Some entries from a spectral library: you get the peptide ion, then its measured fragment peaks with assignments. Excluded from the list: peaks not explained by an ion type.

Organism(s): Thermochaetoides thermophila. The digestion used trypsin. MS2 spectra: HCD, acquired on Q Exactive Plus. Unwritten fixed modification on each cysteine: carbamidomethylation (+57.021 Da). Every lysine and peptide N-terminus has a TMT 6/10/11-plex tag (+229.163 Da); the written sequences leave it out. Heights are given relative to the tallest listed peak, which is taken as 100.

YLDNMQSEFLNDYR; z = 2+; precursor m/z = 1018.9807
(120.080 : 11) "imm(F)"
(136.075 : 6) "imm(Y)"
(158.092 : 5) "y1-NH3"
(175.118 : 17) "y1"
(230.169 : 43) "whole tag"
(321.155 : 7) "y2-NH3"
(338.181 : 100) "y2"
(365.237 : 16) "a1"
(393.232 : 30) "b1"
(478.320 : 5) "a2"
(506.317 : 13) "b2"
(621.343 : 40) "b3"
(680.333 : 4) "y5"
(735.385 : 17) "b4"
(827.402 : 7) "y6"
(838.433 : 5) "a5"
(866.424 : 13) "b5"
(966.488 : 4) "a6"
(994.484 : 13) "b6"
(1009.974 : 4) "precursor-H2O++"
(1010.468 : 15) "precursor-NH3++"
(1010.969 : 25) "precursor-NH3++ iso1"
(1043.477 : 9) "y8"
(1081.511 : 8) "b7"
(1171.531 : 7) "y9"
(1210.556 : 16) "b8"
(1302.571 : 6) "y10"
(1357.623 : 9) "b9"
(1416.613 : 22) "y11"
(1531.640 : 12) "y12"
(1644.725 : 10) "y13"
(1699.773 : 12) "b12"
(1700.778 : 13) "b12 iso1"
Probability: 0.99